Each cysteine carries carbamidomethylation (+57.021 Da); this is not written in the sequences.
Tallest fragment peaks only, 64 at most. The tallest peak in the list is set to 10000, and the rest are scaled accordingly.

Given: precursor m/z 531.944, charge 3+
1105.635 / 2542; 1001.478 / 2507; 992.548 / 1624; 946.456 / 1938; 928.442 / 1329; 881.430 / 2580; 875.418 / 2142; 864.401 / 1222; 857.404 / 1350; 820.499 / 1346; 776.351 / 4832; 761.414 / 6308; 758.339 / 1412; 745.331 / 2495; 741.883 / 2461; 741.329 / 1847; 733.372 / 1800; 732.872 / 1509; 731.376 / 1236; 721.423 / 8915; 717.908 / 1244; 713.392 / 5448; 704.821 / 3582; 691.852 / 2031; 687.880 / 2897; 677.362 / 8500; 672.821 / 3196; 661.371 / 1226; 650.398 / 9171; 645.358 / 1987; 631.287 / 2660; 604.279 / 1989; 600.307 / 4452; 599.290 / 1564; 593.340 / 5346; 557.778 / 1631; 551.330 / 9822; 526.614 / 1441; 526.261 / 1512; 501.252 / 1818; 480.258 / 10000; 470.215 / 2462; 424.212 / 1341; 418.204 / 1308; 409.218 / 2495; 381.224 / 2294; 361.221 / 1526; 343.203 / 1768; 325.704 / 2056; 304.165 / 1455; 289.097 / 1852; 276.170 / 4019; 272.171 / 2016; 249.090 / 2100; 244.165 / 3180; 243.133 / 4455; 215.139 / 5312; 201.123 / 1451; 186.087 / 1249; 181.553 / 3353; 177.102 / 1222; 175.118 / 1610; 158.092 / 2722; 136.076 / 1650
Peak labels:
136.076	Y immonium
158.092	y1-NH3+
175.118	y1+
409.218	y3+
480.258	y4+
501.252	b8++
526.261	precursor-NH3+++
557.778	b9++
593.340	y5+
600.307	b5+
713.392	b6+
864.401	y7-NH3+
881.430	y7+
1001.478	b8+
Putative peptide: TNRDIICQIAYAR
P(correct): 99%
Mods: only the fixed ones
Elemental formula: C67H112N22O21S
Calculated monoisotopic mass: 1592.8093 Da
Share of listed intensity explained: 24%
Bond coverage: 6 of 12
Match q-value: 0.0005
From protein: Large ribosomal subunit protein uL18 (Rpl5, P47962)
Position in protein: 56-68
Taxon: Mus musculus
Specificity: one end was not made by the enzyme
Order not fixed by the main ion series: T1-I5, C7-Q8, Y11-A12

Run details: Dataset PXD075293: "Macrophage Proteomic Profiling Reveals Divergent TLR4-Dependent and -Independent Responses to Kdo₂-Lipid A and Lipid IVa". The sample was sourced from Mus musculus. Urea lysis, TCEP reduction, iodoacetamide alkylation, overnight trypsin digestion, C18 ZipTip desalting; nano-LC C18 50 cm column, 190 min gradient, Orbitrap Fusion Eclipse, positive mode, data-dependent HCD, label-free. The sample: strain: immortalized bone-marrow-derived macrophages (iBMDM); material: cells; genotype: wild type; treatment: Pam3CSK4 priming then transfected Kdo2-lipid A (double stimulation); time: 6 h priming then 24 h transfection. The proteins were cleaved with trypsin. Peptides were fragmented with HCD.